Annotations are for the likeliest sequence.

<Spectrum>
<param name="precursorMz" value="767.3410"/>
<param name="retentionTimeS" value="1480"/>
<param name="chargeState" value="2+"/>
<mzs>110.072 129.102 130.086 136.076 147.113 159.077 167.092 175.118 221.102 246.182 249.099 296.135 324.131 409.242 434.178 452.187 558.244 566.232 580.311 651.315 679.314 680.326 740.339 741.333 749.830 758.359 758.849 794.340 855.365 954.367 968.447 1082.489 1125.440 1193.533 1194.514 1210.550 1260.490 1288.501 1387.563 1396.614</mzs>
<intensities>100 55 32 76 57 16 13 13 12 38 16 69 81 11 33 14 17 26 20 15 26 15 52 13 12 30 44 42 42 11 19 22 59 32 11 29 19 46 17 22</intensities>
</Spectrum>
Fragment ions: 147.11 y(1), 246.18 y(2), 409.24 y(3), 580.31 y(6), 740.34 y(7), 855.37 y(8), 968.45 y(9), 1082.49 y(10), 1210.55 y(11), 1396.61 y(12), 324.13 b(2), 452.19 b(3), 566.23 b(4), 679.31 b(5), 794.34 b(6), 954.37 b(7), 1125.44 b(10), 1288.50 b(11), 1387.56 b(12), 129.10 y(1)-18, 130.09 y(1)-17, 1193.53 y(11)-17, 434.18 b(3)-18, 296.14 a(2), 110.07 immonium H, 136.08 immonium Y
Proposed sequence: HE[Carbamidomethyl]QNIDC[Carbamidomethyl]GGGYVK 80% / H[Carbamidomethyl]EQNIDC[Carbamidomethyl]GGGYVK 5%
The peaks do not settle the modification site.
Species: Equus caballus

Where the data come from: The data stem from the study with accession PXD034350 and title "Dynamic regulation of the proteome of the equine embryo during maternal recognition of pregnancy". The origin of the sample is Equus caballus. Sample conditions: material: embryo (conceptus). Enzyme used for proteolysis: trypsin. Data were collected with HCD fragmentation on Q Exactive HF.